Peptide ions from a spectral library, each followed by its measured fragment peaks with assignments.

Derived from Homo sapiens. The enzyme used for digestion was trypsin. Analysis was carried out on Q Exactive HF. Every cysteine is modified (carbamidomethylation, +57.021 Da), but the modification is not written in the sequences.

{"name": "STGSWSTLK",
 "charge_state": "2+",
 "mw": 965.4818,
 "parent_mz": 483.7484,
 "productMz": [70.066,72.081,74.061,84.045,84.081,86.097,98.060,102.055,104.053,110.071,115.087,116.071,120.081,126.055,129.102,129.112,130.086,131.081,136.075,143.081,147.113,159.077,159.092,159.113,161.092,171.077,173.129,175.119,183.076,187.108,189.087,189.105,195.114,201.124,227.085,228.098,237.135,260.197,272.107,274.115,288.203,299.172,310.140,313.128,335.193,341.164,347.697,361.245,369.158,407.192,448.277,500.283,501.207,597.334,611.426,634.357,636.320,678.296,694.389,721.392,760.394,767.362,778.409,854.390],
 "y": [0.442,0.224,0.092,0.149,0.282,0.953,0.277,0.166,0.126,0.142,0.055,1.000,0.103,0.082,0.845,0.059,0.125,0.068,0.149,0.834,0.311,0.092,0.142,0.130,0.926,0.235,0.157,0.160,0.048,0.051,0.726,0.052,0.071,0.129,0.130,0.194,0.079,0.142,0.425,0.051,0.954,0.121,0.077,0.062,0.058,0.124,0.300,0.164,0.166,0.319,0.274,0.183,0.080,0.422,0.068,0.177,0.156,0.066,0.365,0.175,0.078,0.109,0.843,0.115],
 "ann": ["","","imm(T)","","imm(K-NH3)","imm(L/I)","","","","","","","","","y1-H2O","","y1-NH3","","","","y1","","imm(W)","","a2","b2-H2O","","","","","b2","","","","","b3-H2O","","y2","","","","","","","","","","y3","","","y4","","b5-H2O","","","y5","","","","y6","y7-H2O","","y7",""]}
Probability correct: 0.99

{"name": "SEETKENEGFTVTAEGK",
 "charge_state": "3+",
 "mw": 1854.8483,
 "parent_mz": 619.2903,
 "productMz": [129.102,130.086,133.043,136.076,140.519,147.113,154.049,171.076,173.093,173.129,175.120,177.103,186.124,187.072,189.087,189.105,199.072,201.124,204.134,213.088,217.082,226.083,230.151,244.093,254.150,276.158,293.442,298.142,302.136,315.165,331.461,333.177,337.150,346.123,404.213,473.235,487.243,505.261,604.330,659.294,704.308,705.378,731.322,770.335,788.354,811.388,852.444,891.453,909.451,910.469,947.391,969.373,987.392,989.454,1004.415,1038.496,1152.544],
 "y": [0.568,0.080,0.055,0.107,0.049,0.118,0.238,0.210,0.048,0.275,0.080,0.064,0.089,0.047,0.965,0.061,0.059,0.141,0.436,0.047,0.757,0.044,0.085,0.050,0.066,0.042,0.045,0.046,0.046,0.210,0.042,0.189,0.057,0.087,0.257,0.047,0.042,1.000,0.485,0.061,0.063,0.730,0.060,0.063,0.086,0.075,0.158,0.058,0.207,0.062,0.066,0.071,0.081,0.055,0.244,0.067,0.104],
 "ann": ["y1-H2O","y1-NH3","","","","y1","","","int(TA)","int(TV-CO)","","","y2-H2O","int(EG)","a2","","b2-H2O","int(TV)","y2","","b2","int(EN-H2O)","int(TK)","int(EN)","","","","","int(TAE)","y3-H2O","","y3","","b3","y4","int(TKEN)","y5-H2O","y5","y6","","b6","y7","","","","y15-H2O^2","y8","y9-H2O","","","b8","","b9-NH3","","b9","y10","y11"]}
Probability correct: 0.99

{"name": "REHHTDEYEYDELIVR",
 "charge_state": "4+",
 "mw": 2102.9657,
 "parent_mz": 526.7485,
 "productMz": [147.112,150.786,158.092,159.092,159.112,169.095,173.092,175.118,185.908,197.129,204.134,215.139,219.149,240.135,245.077,247.144,257.161,274.186,279.098,361.185,387.270,399.208,423.205,425.214,453.197,498.275,500.355,517.238,551.576,554.297,560.262,568.273,596.279,599.248,599.745,629.398,654.368,661.304,667.270,681.326,690.371,711.389,732.399,744.425,766.351,776.347,805.265,806.414,810.452,851.434,866.466,904.334,905.363,1237.189,1870.780],
 "y": [0.172,0.083,0.082,0.119,0.116,0.091,0.159,0.610,0.071,0.097,0.155,0.161,0.875,0.124,0.127,0.187,0.086,0.343,0.079,0.123,0.606,0.162,0.111,0.079,0.162,0.133,0.374,0.097,0.079,0.234,0.083,0.142,0.214,0.173,0.198,0.277,0.073,0.093,0.113,0.145,0.078,0.408,0.108,0.198,0.107,0.093,1.000,0.132,0.134,0.209,0.097,0.239,0.163,0.073,0.083],
 "ann": ["","","y1-NH3","","","","","y1","","","","","","","","","y2-NH3","y2","","","y3","","b3","","b7^2","","y4","","","","b4","","","b9^2","b9^2 13C","y5","","b5","","","","","","y6","","b6","","","","","","","","",""]}
Probability correct: 0.99

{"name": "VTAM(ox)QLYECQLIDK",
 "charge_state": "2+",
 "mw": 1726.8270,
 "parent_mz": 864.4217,
 "productMz": [120.081,128.108,129.102,129.352,130.086,136.076,138.055,147.112,155.082,173.128,175.119,183.114,184.487,193.244,201.124,209.587,216.777,219.081,244.133,254.149,262.140,272.161,276.101,283.141,289.097,320.126,330.111,347.138,375.224,389.186,419.197,436.224,453.142,460.229,488.308,513.213,544.247,561.273,596.340,608.258,660.345,694.291,776.395,807.372,888.436,905.437,1068.501,1181.583,1292.624,1309.646],
 "y": [0.065,0.097,0.255,0.061,0.154,0.251,0.327,0.326,0.081,0.164,0.116,0.344,0.062,0.067,0.140,0.060,0.223,0.220,0.068,0.421,0.642,0.179,0.240,0.081,0.080,0.073,0.077,0.253,0.295,0.182,0.121,0.128,0.078,0.098,0.253,0.105,0.072,0.129,0.072,0.070,0.079,0.088,0.307,0.118,0.090,0.458,1.000,0.451,0.216,0.336],
 "ann": ["","","y1-H2O","","y1-NH3","imm(Y)","","y1","","a2","","b2-H2O","","","b2","","","int(AM(ox))","y2-H2O","b3-H2O","y2","b3","int(M(ox)Q)","","int(CQ)","int(TAM(ox))","","int(AM(ox)Q)","y3","int(M(ox)QL)","b4","","int(YEC)","","y4","","","","b6-CH4SO","","b6","","y6","","","y7","y8","y9","y10-NH3","y10"]}
Probability correct: 0.99

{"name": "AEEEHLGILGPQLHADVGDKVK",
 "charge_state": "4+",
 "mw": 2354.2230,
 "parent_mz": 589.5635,
 "productMz": [173.092,175.119,185.093,201.087,201.124,202.087,210.026,216.459,226.119,232.141,243.136,246.134,246.181,258.108,258.143,265.118,283.139,293.113,303.178,353.183,374.276,378.141,390.178,396.151,404.225,422.155,426.718,509.229,517.311,546.322,547.272,591.250,596.235,622.349,628.344,637.303,645.373,653.860,660.352,682.367,709.322,738.910,758.450,759.434,760.418,766.335,790.367,792.422,818.424,823.960,824.958,831.456,832.437,851.428,879.416,880.408,887.495,922.484,937.462,947.442,948.427,968.522,1016.536,1049.529],
 "y": [0.867,0.213,0.136,0.575,0.108,0.099,0.115,0.207,0.205,0.181,0.153,0.462,0.272,0.132,0.132,0.731,0.185,0.807,0.175,0.105,0.128,0.118,0.175,0.309,0.723,0.386,0.155,0.103,0.572,0.155,0.166,0.724,0.157,0.100,0.114,0.131,0.899,0.264,0.293,0.276,0.157,0.192,0.544,0.338,0.289,0.642,0.130,0.147,0.122,0.128,0.151,0.304,0.184,0.160,0.745,0.314,1.000,0.153,0.120,0.165,0.100,0.349,0.155,0.100],
 "ann": ["a2","","","b2","","","","","","","","","y2","","","","int(GPQ)","","","","y3","int(EEH-H2O)","","int(EEH)","","","","","","y5","","","b5","","","","","y12^2","","y13^2","b6","y14^2","","","y7","b7","","","","y16^2","","y8","","a8","b8","","","","","","","y9","","b10"]}
Probability correct: 0.99